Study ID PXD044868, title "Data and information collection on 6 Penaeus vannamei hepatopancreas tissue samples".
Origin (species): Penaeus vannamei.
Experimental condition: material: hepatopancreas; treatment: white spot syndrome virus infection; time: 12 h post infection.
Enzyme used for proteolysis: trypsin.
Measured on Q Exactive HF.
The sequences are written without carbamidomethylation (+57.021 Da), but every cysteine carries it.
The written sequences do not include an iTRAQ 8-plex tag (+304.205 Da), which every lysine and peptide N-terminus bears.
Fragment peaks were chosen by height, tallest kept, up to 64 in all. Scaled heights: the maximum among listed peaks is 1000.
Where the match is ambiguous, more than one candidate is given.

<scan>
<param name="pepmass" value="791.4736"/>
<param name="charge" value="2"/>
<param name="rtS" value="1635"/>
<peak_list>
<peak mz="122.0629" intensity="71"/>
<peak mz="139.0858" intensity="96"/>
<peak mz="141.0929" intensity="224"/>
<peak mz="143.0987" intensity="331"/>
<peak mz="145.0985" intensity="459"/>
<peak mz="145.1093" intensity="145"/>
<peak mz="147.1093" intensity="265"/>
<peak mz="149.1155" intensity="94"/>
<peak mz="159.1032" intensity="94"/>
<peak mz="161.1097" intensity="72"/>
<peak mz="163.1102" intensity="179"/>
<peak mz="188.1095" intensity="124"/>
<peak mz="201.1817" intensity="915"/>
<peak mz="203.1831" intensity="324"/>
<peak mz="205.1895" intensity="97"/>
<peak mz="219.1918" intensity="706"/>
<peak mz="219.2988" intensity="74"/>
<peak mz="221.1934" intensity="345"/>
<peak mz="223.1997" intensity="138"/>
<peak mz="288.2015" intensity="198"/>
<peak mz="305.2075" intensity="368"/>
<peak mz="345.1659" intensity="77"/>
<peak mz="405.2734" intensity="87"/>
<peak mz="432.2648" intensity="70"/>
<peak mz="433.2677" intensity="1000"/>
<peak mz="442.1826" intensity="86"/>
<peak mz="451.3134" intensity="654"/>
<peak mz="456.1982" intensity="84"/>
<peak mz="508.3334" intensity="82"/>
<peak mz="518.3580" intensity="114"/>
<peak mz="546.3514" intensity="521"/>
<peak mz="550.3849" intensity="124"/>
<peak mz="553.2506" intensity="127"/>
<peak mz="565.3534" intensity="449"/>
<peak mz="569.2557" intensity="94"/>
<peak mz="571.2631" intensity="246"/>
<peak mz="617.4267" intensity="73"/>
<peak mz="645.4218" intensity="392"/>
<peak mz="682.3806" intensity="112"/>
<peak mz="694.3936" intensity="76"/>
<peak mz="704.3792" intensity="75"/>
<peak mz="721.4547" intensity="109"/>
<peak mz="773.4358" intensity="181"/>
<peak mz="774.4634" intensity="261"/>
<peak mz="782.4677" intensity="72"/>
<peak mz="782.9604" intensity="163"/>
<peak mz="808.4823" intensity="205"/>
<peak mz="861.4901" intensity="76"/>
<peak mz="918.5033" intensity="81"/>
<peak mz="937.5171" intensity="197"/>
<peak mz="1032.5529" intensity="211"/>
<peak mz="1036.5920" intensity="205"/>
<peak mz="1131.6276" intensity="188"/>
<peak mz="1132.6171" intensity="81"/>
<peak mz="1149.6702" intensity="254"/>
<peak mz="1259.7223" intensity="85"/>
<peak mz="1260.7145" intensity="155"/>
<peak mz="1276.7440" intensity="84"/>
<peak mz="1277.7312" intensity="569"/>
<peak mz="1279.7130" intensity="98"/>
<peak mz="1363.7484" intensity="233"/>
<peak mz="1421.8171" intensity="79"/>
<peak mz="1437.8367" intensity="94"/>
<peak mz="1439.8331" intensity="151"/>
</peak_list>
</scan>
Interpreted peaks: [(451.3134, "y1 +K"), (550.3849, "y2 +V"), (721.4547, "y4 +GN"), (808.4823, "y5 +S"), (937.5171, "y6 +E"), (1036.5920, "y7 +V"), (1149.6702, "y8 +L"), (433.2677, "b1 +Q"), (546.3514, "b2 +L"), (645.4218, "b3 +V"), (774.4634, "b4 +E"), (861.4901, "b5 +S"), (918.5033, "b6 +G"), (1032.5529, "b7 +N"), (1131.6276, "b8 +V"), (405.2734, "a1"), (518.3580, "a2"), (617.4267, "a3"), (782.4677, "p-H2O++"), (782.9604, "p-NH3++")]
Shortlist: {"QLVESGNVK": 0.99}
Chemical formula: C55[13C]14H120N18[15N]2O21 | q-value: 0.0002 | Stretches of unproven order: none